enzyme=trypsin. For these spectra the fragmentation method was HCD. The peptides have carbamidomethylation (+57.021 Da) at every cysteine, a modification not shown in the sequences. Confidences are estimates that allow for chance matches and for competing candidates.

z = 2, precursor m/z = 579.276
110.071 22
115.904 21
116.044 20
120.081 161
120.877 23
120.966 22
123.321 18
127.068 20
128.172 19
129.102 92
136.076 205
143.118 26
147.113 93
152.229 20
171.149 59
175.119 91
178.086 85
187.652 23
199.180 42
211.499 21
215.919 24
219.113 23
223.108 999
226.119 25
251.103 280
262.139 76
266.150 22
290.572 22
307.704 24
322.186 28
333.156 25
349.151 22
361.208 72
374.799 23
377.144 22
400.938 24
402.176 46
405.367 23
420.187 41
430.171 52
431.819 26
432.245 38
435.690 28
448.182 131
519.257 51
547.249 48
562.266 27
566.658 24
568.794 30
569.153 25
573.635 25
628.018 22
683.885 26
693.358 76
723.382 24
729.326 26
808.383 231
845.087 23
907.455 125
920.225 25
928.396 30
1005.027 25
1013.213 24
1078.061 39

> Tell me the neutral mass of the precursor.
The calculation (m/z − 1.00728) × 2 returns 1156.537 Da.

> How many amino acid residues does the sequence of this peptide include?
11 residues in total.

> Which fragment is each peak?
147.113 [y(1) +K]; 262.139 [y(2) +D]; 361.208 [y(3) +V]; 432.245 [y(4) +A]; 693.358 [y(7) +GGF]; 808.383 [y(8) +N[Deamidated]]; 907.455 [y(9) +V]; 251.103 [b(2) +SY]; 129.102 [y(1)-H2O]; 223.108 [a(2)]; 219.113 [internal-FA]; 333.156 [internal-GGFA]; 377.144 [internal-N[Deamidated]GGF]; 120.081 [immonium F]; 136.076 [immonium Y]

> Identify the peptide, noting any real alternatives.
1. SYVN[Deamidated]GGFAVDK | 0.99

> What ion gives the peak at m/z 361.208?
The peak at m/z 361.208 belongs to y(3), i.e. the last 3 residues (VDK), charge 1+.

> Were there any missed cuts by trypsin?
None were missed.

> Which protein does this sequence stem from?
Excitatory amino acid transporter 3 (SLC1A1, P43005), residues 502 to 512.